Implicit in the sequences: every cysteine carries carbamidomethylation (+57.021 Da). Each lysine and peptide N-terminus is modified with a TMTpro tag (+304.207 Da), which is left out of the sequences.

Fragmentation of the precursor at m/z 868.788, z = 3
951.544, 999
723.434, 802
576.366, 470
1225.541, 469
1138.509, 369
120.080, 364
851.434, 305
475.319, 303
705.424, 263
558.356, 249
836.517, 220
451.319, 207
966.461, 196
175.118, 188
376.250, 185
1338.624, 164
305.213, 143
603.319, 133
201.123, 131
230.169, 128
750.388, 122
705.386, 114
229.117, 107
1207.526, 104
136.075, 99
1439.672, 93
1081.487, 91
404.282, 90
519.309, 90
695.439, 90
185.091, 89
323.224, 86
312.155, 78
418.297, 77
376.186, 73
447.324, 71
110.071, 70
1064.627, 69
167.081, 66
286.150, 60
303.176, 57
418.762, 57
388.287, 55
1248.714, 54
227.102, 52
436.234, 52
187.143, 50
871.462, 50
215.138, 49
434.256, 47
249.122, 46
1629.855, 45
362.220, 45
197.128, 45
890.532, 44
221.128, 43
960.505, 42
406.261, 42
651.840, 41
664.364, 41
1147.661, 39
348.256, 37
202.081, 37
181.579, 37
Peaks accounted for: 175.118 = y1 +R; 303.176 = y2 +Q; 603.319 = y5 +SNV; 750.388 = y6 +F; 851.434 = y7 +T; 966.461 = y8 +D; 1081.487 = y9 +D; 1138.509 = y10 +G; 1225.541 = y11 +S; 1338.624 = y12 +L; 1439.672 = y13 +T; 376.250 = b1 +A; 475.319 = b2 +V; 576.366 = b3 +T; 723.434 = b4 +F; 836.517 = b5 +I; 951.544 = b6 +D; 1064.627 = b7 +L; 286.150 = y2-NH3; 1207.526 = y11-H2O; 558.356 = b3-H2O; 705.424 = b4-H2O; 1147.661 = b8-H2O; 1248.714 = b9-H2O; 348.256 = a1; 447.324 = a2; 695.439 = a4; 187.143 = int LT-CO; 197.128 = int LT-H2O; 201.123 = int VT; 202.081 = int SN; 215.138 = int LT; 221.128 = int TF-CO; 229.117 = int ID; 249.122 = int TF; 376.186 = int FID; 120.080 = immonium F; 305.213 = whole tag
Candidate: AVTFIDLTTLSGDDTFSNVQR (0.99)
Intensity explained: 80%
Bonds covered: 18 of 20
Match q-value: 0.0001
From protein: Deoxyribose-phosphate aldolase (Dera, Q91YP3)
Species: Mus musculus

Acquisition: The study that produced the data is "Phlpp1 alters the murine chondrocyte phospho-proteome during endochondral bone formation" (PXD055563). The sample derives from Mus musculus. Sample conditions: material: chondrocytes; extract: total protein (unenriched); fraction: 10. The proteins had been digested by trypsin. MS instrument: Orbitrap Fusion Lumos.